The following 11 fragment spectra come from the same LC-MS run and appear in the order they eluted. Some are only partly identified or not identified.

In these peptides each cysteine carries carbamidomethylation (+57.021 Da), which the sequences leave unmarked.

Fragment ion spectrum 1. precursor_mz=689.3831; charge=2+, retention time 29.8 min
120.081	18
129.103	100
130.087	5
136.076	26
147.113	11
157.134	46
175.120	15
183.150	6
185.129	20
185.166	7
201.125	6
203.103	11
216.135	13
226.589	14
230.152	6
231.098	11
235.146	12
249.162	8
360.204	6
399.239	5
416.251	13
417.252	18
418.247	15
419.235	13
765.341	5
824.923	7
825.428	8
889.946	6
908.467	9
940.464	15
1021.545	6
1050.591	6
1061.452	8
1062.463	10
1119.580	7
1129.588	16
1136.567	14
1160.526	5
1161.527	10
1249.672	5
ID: KIDLNNTGFVTR
Posterior probability: 90%
Next best: none found
Elemental formula: C60H100N18O19
Precursor mass error: +7.6 ppm
Matched intensity: 13%
Ion assignments: 120.08 = immonium F | 175.12 = y1 | 908.47 = y8 | 1021.55 = y9 | 1136.57 = y10 | 1249.67 = y11

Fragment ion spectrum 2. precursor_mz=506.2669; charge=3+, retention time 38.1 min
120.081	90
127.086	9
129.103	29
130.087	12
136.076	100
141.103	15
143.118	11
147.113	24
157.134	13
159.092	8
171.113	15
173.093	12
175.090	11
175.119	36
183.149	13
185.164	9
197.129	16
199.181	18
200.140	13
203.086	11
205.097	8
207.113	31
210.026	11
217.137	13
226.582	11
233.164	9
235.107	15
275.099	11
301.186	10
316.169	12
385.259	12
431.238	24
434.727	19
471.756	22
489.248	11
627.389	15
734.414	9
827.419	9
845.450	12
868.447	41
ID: YAAMLVPHQMSLR
Posterior probability: 90%
Next best: none found
Elemental formula: C67H109N19O17S2
Precursor mass error: +6.5 ppm
Matched intensity: 34%
Ion assignments: 136.08 = immonium Y | 175.12 = y1 | 207.11 = a2 | 235.11 = b2 | 316.17 = AML internal | 434.73 = y7^2+ | 489.25 = y4-NH3 | 868.45 = y7

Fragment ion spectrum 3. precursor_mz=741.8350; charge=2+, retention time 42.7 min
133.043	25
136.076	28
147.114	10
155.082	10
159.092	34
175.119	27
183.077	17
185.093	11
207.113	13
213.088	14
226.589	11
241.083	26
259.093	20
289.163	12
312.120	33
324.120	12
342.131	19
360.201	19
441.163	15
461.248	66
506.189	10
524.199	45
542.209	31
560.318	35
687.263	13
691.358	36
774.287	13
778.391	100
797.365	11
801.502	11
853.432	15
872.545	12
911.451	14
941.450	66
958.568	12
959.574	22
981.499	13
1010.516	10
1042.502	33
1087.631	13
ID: WDDNVEFTETVK
Posterior probability: 60%
Next best: none found
Ion assignments: 147.11 = y1 | 159.09 = immonium W | 853.43 = y7

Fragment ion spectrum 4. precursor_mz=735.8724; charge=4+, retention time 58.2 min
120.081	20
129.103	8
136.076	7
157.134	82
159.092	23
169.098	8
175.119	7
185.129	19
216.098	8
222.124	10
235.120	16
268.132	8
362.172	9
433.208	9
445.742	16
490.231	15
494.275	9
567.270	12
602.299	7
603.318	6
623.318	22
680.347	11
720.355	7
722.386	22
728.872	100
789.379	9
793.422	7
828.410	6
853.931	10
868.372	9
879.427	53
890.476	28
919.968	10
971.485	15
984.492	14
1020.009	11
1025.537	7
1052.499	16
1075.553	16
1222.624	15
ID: RLLGIEDADTPSRDDLAEALEQVNDGK
Posterior probability: 60%
Next best: none found
Ion assignments: 129.10 = y1-H2O | 433.21 = y4 | 680.35 = b19^3+ | 789.38 = y7 | 828.41 = y15-NH3^2+ | 919.97 = b17^2+ | 984.49 = b18^2+ | 1020.01 = b19^2+

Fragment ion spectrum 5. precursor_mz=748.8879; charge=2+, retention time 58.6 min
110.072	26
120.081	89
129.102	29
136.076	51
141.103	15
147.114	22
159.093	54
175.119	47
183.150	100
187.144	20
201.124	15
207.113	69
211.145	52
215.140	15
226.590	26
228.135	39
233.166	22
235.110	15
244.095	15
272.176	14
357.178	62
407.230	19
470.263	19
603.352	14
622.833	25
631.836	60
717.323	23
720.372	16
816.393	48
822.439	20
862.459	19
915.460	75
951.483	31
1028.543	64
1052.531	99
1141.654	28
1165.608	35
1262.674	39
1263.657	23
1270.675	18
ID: SFPLTEEEYILR
Posterior probability: 99%
Next best: none found
Elemental formula: C69H105N15O22
Precursor mass error: +3.6 ppm
Matched intensity: 39%
Ion assignments: 120.08 = immonium F | 136.08 = immonium Y | 175.12 = y1 | 207.11 = a2 | 235.11 = b2 | 622.83 = y10-H2O^2+ | 631.84 = y10^2+ | 822.44 = y6 | 951.48 = y7 | 1052.53 = y8 | 1165.61 = y9 | 1262.67 = y10
Probably co-isolated: INELLVVEYYSR, 2+, precursor 749.40. Ions: 228.14 = b2 | 357.18 = b3 | 470.26 = b4 | 717.32 = y5 | 816.39 = y6 | 915.46 = y7 | 1028.54 = y8 | 1270.68 = y10

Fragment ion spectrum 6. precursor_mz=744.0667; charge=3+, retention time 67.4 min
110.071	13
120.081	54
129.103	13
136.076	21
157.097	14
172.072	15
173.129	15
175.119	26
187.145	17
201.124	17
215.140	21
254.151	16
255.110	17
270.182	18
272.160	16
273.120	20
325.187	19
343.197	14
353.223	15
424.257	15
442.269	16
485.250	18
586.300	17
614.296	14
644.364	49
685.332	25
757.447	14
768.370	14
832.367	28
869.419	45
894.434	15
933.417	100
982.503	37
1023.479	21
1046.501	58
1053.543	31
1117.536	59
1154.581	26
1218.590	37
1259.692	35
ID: GNTLFSTHIPYELLPDSVVK
Posterior probability: 90%
Next best: none found
Elemental formula: C103H160N24O31
Precursor mass error: +4.5 ppm
Matched intensity: 26%
Ion assignments: 110.07 = immonium H | 120.08 = immonium F | 129.10 = y1-H2O | 136.08 = immonium Y | 172.07 = b2 | 173.13 = y3^2+ | 255.11 = b3-H2O | 273.12 = b3 | 644.36 = y6 | 757.45 = y7 | 1259.69 = y11

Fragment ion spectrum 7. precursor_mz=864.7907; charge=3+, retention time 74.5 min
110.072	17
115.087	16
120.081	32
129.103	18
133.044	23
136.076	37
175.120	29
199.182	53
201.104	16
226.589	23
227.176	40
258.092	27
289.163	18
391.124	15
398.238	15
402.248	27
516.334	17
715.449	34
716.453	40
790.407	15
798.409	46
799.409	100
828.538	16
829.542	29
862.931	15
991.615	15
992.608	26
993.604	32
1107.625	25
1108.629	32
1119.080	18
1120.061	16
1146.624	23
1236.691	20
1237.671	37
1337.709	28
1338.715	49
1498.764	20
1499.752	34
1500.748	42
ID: LLEPQDCVQHILPVIVNFSQDK
Posterior probability: 60%
Next best: none found
Ion assignments: 110.07 = immonium H | 120.08 = immonium F | 129.10 = y1-H2O | 133.04 = immonium C(cam) | 199.18 = a2 | 227.18 = b2 | 1119.08 = y19^2+ | 1146.62 = y10

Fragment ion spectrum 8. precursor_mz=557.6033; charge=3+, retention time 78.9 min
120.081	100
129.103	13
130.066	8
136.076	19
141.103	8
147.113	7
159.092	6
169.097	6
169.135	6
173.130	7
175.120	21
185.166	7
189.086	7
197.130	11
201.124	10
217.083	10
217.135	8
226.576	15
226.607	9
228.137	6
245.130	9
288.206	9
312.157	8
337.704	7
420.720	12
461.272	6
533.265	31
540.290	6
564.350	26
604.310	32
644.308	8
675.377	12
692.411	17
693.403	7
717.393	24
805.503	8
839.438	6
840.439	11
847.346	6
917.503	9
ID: SEEEEDFLQYLLR
Posterior probability: 99%
Next best: none found
Elemental formula: C74H111N17O27
Precursor mass error: +2.7 ppm
Matched intensity: 42%
Ion assignments: 120.08 = immonium F | 136.08 = immonium Y | 175.12 = y1 | 189.09 = a2 | 217.08 = b2 | 288.21 = y2 | 564.35 = y4 | 675.38 = y5-NH3 | 692.41 = y5 | 805.50 = y6

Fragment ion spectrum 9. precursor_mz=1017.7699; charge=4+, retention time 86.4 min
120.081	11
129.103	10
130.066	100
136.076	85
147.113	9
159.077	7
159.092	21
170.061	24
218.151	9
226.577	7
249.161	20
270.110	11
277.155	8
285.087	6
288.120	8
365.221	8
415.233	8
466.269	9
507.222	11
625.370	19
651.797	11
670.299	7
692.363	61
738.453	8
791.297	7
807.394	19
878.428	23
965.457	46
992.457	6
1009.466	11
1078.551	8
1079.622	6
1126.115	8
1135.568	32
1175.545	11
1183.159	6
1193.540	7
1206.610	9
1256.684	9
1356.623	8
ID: LCACKPISEQDLAAFIADCVLEENKINQVLPIGGPGK
Posterior probability: 60%
Next best: none found
Ion assignments: 120.08 = immonium F | 129.10 = y1-H2O | 147.11 = y1 | 415.23 = y5 | 625.37 = y7 | 651.80 = b11^2+ | 738.45 = y8 | 1079.62 = y11

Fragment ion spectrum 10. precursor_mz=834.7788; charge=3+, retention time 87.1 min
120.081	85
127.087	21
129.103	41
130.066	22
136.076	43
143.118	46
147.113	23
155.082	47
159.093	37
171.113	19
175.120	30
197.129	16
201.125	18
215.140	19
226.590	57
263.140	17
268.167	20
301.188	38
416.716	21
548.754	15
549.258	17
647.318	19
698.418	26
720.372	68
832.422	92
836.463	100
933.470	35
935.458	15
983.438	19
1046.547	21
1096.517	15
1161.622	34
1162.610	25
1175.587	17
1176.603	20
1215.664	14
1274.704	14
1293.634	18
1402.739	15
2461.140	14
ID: GKEMLSLVENLLEITPTISSGDR
Posterior probability: 60%
Next best: none found
Ion assignments: 175.12 = y1 | 416.72 = y8^2+ | 720.37 = b13-NH3^2+ | 832.42 = y8 | 933.47 = y9 | 1046.55 = y10 | 1175.59 = y11

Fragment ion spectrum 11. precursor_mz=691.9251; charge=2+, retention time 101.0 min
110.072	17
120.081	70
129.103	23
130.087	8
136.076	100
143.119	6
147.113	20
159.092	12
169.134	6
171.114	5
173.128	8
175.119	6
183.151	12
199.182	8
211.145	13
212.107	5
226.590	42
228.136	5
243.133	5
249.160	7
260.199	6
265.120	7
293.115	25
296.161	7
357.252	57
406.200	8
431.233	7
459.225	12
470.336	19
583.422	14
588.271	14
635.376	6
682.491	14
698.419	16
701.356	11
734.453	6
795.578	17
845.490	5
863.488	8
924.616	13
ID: [Gln->pyro-Glu]-QALYELVILPLK
Posterior probability: 99%
Next best: none found
Elemental formula: C68H111N13O17
Precursor mass error: +9.8 ppm
Matched intensity: 63%
Ion assignments: 129.10 = y1-H2O | 130.09 = y1-NH3 | 136.08 = immonium Y | 147.11 = y1 | 183.15 = LP-CO internal | 211.15 = LP internal | 243.13 = EL internal | 260.20 = y2 | 265.12 = YE-CO internal | 293.12 = YE internal | 296.16 = b3 | 357.25 = y3 | 406.20 = LYE internal | 431.23 = a4 | 459.23 = b4 | 470.34 = y4 | 583.42 = y5 | 588.27 = b5 | 682.49 = y6 | 701.36 = b6 | 795.58 = y7 | 924.62 = y8

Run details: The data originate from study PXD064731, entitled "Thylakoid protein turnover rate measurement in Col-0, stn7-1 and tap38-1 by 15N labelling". The material is from Arabidopsis thaliana. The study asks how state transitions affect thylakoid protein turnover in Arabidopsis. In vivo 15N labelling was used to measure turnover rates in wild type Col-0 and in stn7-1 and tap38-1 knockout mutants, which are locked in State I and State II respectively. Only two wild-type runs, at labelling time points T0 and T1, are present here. Sample conditions: strain: Col-0; genotype: wild type; treatment: 15N metabolic labelling. Protease: trypsin. Acquired on Orbitrap Exploris 240 with HCD.